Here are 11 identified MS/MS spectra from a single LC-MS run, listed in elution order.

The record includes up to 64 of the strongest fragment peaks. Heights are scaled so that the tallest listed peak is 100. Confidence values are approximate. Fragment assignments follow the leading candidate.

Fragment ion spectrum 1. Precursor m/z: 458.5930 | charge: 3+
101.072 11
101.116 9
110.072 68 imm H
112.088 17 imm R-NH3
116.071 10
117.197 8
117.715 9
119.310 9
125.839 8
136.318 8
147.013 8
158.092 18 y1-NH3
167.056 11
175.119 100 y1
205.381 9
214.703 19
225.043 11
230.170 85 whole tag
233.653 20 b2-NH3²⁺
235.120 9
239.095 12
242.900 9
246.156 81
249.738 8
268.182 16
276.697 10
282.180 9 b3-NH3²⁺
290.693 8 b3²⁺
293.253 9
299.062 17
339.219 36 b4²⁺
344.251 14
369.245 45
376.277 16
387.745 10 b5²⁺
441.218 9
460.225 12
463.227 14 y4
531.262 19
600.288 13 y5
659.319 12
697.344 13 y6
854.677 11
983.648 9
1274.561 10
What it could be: {"(tmt)-RPPPPHSSNR": "99%"}
Modified residues: a TMT 6/10/11-plex tag on the N-terminus
Monoisotopic mass: 1372.7527 Da
Cleavages seen: 5 of 9

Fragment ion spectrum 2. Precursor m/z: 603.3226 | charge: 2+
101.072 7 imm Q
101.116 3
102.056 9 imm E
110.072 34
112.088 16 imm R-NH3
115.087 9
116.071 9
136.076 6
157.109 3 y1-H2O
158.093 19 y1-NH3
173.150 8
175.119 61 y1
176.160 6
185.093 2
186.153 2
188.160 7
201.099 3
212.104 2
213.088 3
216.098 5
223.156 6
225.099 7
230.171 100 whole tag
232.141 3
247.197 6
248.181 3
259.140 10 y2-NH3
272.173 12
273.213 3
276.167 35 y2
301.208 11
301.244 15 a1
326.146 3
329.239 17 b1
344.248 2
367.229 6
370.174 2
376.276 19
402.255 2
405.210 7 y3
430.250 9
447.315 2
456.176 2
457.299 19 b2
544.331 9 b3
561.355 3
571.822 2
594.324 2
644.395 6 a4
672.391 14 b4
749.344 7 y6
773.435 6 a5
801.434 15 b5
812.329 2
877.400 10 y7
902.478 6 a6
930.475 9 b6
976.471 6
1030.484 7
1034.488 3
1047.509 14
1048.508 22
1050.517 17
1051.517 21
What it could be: {"(tmt)-VQSQEETR": "99%"}
Modified residues: a TMT 6/10/11-plex tag on the N-terminus
Monoisotopic mass: 1204.6251 Da
Cleavages seen: 7 of 7

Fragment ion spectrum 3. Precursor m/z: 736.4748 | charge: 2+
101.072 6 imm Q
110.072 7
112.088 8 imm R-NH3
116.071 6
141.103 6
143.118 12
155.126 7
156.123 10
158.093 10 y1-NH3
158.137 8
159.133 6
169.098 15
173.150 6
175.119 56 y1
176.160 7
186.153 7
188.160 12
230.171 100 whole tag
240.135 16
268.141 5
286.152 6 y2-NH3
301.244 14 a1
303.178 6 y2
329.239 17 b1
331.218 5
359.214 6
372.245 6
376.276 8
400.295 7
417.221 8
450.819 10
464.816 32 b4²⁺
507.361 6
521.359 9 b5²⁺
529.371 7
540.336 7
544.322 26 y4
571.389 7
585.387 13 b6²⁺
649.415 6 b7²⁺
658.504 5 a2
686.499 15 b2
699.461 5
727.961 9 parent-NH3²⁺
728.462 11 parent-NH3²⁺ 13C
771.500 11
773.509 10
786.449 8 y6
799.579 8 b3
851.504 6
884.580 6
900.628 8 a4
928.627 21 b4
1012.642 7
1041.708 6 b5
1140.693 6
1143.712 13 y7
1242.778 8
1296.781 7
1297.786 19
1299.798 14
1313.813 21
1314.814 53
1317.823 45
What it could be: {"(tmt)-VK(tmt)LEIQQR": "99%"}
Modified residues: a TMT 6/10/11-plex tag on the N-terminus and a TMT 6/10/11-plex tag on K2
Monoisotopic mass: 1470.9288 Da
Cleavages seen: 7 of 7

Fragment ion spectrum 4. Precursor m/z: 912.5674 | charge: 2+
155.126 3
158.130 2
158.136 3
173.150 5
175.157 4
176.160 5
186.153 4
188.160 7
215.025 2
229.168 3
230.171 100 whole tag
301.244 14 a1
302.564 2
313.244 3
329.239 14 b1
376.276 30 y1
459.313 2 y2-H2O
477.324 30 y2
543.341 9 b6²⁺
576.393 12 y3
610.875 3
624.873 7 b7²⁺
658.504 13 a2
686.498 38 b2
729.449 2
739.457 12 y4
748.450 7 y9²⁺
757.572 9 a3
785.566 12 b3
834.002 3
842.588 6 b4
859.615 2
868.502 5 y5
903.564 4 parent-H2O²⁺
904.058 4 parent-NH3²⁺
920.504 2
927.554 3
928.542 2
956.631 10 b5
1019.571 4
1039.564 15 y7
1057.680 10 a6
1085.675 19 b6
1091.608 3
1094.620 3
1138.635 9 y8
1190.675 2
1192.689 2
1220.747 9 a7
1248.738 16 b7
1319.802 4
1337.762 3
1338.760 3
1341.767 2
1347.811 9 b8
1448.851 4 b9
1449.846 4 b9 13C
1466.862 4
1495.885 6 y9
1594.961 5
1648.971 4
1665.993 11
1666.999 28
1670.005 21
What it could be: {"(tmt)-VK(tmt)VGNEYVTK(tmt)": "99%"}
Modified residues: a TMT 6/10/11-plex tag on the N-terminus, a TMT 6/10/11-plex tag on K2 and a TMT 6/10/11-plex tag on K10
Monoisotopic mass: 1823.1125 Da
Cleavages seen: 9 of 9

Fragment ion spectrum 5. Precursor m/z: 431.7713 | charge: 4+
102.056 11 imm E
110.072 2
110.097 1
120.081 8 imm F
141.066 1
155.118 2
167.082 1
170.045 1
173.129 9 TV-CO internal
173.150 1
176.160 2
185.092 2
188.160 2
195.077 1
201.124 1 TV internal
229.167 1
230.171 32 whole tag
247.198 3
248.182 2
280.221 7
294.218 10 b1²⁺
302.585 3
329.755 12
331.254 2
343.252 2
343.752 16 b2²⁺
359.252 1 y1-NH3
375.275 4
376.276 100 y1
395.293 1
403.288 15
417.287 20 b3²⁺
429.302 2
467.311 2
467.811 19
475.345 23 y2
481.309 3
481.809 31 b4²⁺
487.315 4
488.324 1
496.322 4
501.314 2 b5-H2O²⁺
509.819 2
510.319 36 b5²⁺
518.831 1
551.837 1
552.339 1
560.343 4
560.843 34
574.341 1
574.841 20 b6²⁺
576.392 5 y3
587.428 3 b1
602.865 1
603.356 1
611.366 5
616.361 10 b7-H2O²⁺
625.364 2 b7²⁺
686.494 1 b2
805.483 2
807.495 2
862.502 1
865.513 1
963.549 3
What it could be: {"(tmt)-K(tmt)VFEGETVK(tmt)": "99%"}
Modified residues: a TMT 6/10/11-plex tag on the N-terminus, a TMT 6/10/11-plex tag on K1 and a TMT 6/10/11-plex tag on K9
Monoisotopic mass: 1723.0489 Da
Cleavages seen: 8 of 8

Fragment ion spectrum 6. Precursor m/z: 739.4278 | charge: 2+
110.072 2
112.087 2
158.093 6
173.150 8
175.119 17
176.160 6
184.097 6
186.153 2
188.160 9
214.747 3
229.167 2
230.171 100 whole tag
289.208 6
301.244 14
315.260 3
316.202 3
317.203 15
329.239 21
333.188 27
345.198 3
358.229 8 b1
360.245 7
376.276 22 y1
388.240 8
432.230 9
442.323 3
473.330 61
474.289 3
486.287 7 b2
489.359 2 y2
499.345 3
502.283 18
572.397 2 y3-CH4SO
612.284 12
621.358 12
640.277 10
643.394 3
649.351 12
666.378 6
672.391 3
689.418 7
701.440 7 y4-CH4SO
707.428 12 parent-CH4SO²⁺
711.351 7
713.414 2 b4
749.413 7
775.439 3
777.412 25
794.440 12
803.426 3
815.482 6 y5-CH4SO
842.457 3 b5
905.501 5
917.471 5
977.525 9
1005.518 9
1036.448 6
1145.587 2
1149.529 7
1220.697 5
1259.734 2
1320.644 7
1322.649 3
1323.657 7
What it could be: {"(tmt)-QQLNEM(ox)LK(tmt)": "90%"}
Modified residues: a TMT 6/10/11-plex tag on the N-terminus, oxidation on M6 and a TMT 6/10/11-plex tag on K8
Monoisotopic mass: 1476.8376 Da
Cleavages seen: 6 of 7
Apparently also in the isolation window: (tmt)-VIGSGC(cam)NLDSAR, 2+, precursor 739.39. Ions: y1 175.119, y3 333.188, b2 442.323, b3 499.345, b5 643.394, b6 803.426, b7 917.471, y10 1036.448, b9 1145.587, y11 1149.529

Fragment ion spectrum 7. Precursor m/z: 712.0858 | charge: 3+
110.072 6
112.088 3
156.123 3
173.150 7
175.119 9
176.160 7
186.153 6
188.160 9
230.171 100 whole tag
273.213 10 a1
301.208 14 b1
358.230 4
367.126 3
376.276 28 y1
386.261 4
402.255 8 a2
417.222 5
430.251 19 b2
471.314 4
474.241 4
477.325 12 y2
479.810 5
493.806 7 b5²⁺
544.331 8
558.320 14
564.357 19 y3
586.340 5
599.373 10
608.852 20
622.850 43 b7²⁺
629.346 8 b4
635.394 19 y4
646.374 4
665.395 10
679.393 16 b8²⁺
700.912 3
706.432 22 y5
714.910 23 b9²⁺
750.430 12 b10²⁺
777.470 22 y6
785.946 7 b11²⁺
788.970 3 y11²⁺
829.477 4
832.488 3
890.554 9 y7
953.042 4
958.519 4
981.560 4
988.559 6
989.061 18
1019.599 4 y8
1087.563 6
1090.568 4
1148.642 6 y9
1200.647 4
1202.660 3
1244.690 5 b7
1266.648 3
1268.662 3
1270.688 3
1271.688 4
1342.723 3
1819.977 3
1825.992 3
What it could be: {"(tmt)-AEQAK(tmt)EEIAAASTK(tmt)": "99%"}
Modified residues: a TMT 6/10/11-plex tag on the N-terminus, a TMT 6/10/11-plex tag on K5 and a TMT 6/10/11-plex tag on K14
Monoisotopic mass: 2133.2250 Da
Cleavages seen: 13 of 13

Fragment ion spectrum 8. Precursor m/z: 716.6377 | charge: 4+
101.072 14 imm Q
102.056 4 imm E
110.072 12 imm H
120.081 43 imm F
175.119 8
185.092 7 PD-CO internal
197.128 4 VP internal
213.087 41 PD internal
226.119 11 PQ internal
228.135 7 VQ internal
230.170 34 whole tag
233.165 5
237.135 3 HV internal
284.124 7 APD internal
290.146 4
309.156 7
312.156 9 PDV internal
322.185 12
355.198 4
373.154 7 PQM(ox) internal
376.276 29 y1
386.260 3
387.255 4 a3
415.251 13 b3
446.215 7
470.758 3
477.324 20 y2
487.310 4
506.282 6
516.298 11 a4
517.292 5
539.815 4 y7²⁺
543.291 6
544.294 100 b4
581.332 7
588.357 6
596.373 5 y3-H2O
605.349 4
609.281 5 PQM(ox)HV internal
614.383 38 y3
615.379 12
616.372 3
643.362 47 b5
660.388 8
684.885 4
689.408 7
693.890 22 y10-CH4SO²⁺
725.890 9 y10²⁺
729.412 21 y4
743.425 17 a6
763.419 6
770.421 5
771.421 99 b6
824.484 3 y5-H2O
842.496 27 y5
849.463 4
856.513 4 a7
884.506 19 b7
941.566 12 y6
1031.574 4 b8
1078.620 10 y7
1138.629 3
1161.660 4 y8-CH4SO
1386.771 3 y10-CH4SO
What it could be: {"(tmt)-GGAEVQIFAPDVPQM(ox)HVIDHTK(tmt)": "99%"}
Modified residues: a TMT 6/10/11-plex tag on the N-terminus, oxidation on M15 and a TMT 6/10/11-plex tag on K22
Monoisotopic mass: 2862.5104 Da
Cleavages seen: 14 of 21

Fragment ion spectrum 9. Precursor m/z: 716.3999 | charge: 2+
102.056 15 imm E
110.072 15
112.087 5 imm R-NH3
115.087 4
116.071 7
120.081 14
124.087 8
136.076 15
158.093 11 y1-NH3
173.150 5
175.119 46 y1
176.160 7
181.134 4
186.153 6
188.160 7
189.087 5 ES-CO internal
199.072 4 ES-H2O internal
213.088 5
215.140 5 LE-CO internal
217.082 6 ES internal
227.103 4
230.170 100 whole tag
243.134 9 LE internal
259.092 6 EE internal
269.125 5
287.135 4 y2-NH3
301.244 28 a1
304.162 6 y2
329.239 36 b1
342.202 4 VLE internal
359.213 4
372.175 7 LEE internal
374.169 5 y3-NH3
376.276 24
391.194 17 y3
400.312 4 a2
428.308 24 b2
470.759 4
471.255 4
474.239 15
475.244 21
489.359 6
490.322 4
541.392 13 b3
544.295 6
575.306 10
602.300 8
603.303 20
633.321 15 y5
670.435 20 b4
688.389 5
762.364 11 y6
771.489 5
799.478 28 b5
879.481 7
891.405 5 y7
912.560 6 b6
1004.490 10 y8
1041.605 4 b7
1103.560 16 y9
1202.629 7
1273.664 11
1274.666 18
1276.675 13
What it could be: {"(tmt)-VVLEELESER": "99%"}
Modified residues: a TMT 6/10/11-plex tag on the N-terminus
Monoisotopic mass: 1430.7820 Da
Cleavages seen: 9 of 9

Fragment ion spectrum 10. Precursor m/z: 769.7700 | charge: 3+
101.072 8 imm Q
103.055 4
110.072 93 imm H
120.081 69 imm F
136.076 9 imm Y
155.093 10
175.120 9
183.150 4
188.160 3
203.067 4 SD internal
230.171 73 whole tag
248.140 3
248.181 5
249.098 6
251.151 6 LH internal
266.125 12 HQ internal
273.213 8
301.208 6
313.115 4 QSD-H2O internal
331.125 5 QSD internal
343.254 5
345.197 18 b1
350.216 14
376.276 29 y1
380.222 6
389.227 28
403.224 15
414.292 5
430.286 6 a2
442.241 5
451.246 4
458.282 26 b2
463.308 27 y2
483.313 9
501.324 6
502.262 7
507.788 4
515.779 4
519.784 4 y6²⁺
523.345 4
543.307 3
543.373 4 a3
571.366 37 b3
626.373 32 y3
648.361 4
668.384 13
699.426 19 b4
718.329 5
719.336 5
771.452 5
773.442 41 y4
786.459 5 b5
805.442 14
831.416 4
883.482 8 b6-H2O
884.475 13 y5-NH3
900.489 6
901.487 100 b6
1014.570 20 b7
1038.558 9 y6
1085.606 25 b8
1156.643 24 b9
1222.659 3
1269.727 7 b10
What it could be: {"(tmt)-DLIQSDIAALHQFYSK(tmt)": "99%"}
Modified residues: a TMT 6/10/11-plex tag on the N-terminus and a TMT 6/10/11-plex tag on K16
Monoisotopic mass: 2306.2676 Da
Cleavages seen: 14 of 15

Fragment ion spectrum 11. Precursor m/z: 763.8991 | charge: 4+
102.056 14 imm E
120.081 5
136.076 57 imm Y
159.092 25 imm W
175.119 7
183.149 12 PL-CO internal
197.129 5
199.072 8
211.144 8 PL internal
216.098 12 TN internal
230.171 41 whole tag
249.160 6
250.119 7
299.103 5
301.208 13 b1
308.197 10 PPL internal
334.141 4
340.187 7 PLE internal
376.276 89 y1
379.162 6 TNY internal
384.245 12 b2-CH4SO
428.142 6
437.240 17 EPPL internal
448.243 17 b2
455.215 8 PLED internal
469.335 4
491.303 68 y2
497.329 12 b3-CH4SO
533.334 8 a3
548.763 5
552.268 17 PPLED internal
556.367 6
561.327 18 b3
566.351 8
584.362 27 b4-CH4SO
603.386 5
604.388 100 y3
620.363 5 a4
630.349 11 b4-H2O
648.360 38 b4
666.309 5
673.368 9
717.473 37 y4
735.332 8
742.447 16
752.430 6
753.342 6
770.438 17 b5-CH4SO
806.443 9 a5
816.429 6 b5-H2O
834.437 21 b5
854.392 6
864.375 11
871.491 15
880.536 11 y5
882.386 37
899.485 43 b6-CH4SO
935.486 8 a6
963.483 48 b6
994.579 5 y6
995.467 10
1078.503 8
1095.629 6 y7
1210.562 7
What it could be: {"(tmt)-AM(ox)LSWEPPLEDGGSEITNYIIDK(tmt)": "99%"}
Modified residues: a TMT 6/10/11-plex tag on the N-terminus, oxidation on M2 and a TMT 6/10/11-plex tag on K23
Monoisotopic mass: 3051.5516 Da
Cleavages seen: 13 of 22

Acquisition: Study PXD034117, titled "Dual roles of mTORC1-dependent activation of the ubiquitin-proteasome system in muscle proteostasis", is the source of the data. Organism(s): Mus musculus. Sample details: material: skeletal muscle. The sample was digested using trypsin. The mass spectrometer used for acquisition was Q Exactive HF.